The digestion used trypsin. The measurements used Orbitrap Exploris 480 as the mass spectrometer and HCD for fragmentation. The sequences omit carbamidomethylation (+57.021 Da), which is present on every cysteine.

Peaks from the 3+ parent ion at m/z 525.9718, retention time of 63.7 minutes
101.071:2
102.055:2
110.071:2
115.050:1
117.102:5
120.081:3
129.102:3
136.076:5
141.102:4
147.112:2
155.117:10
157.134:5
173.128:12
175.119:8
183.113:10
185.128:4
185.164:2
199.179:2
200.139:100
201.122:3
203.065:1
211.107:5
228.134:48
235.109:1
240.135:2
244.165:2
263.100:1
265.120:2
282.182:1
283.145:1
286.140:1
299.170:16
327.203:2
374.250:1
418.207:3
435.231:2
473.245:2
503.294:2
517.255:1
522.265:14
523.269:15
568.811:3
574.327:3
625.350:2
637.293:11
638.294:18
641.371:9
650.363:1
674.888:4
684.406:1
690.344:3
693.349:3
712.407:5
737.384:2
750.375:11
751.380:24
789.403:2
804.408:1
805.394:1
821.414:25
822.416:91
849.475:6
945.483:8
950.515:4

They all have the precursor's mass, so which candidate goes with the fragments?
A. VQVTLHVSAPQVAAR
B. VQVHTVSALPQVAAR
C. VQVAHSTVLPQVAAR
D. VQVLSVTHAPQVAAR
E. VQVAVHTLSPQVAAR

Best fit: D

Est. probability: 0.99
Assignments:
175.119,y1
641.371,y6
712.407,y7
849.475,y8
950.515,y9
568.811,y11^2+
625.350,y12^2+
674.888,y13^2+
228.134,b2
327.203,b3
211.107,b2-NH3
200.139,a2
101.071,imm(Q)
110.071,imm(H)
Likely interfering peptide: NIAIDSPYR, 2+, precursor 524.77. Ions: b3 299.170, y3 435.231, y4 522.265, y5 637.293, y6 750.375, y7 821.414